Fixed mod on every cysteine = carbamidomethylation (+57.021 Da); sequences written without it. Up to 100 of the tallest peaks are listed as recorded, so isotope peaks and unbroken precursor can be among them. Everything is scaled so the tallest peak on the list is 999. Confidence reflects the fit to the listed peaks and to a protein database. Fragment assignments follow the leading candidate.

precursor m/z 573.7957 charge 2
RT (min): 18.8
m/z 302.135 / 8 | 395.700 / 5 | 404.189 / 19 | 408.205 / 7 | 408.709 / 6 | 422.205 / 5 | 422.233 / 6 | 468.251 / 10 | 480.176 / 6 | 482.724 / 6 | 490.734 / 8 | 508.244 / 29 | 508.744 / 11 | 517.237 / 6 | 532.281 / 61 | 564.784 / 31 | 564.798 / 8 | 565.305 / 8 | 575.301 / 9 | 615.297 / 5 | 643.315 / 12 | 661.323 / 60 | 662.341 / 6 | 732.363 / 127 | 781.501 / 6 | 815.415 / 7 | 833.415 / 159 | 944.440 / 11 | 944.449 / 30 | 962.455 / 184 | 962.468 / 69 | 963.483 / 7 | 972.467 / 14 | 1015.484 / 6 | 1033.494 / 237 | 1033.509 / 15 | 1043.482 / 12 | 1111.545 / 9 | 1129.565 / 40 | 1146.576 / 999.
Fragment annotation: 404.189 -> y3 +NDR, 532.281 -> y4 +K, 661.323 -> y5 +E, 732.363 -> y6 +A, 833.415 -> y7 +T, 962.455 -> y8 +E, 1033.494 -> y9 +A, 615.297 -> b6, 972.467 -> b9 +KND, 643.315 -> y5-H2O, 815.415 -> y7-H2O, 408.205 -> y7-H2O++, 944.440 -> y8-H2O, 1015.484 -> y9-H2O, 508.244 -> y9-H2O++, 468.251 -> b5-H2O, 564.784 -> parent-H2O++, 1146.576 -> parent, 302.135 -> int(AET), 408.709 -> y7-H2O++ isotope, 508.744 -> y9-H2O++ isotope
Possible peptides:
#1 LAETAEKNDR (confident)
Modifications: none
Calculated monoisotopic mass: 1145.5677 Da
Explained intensity: 89%
Cleavages seen: 8 of 9
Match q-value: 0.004
Precursor neutral mass: 1145.577 Da
Residues the ladder does not order: N8-D9

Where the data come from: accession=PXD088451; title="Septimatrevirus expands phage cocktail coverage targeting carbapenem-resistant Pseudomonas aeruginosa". Proteins extracted in SDT buffer at 95°C, FASP digestion with trypsin, peptides extracted with formic acid/acetonitrile into PEG-preloaded vials; nanoLC (RSLC, 2-column, 108 min) DDA on timsTOF HT. Digestion: trypsin. Spectrometer: timsTOF HT.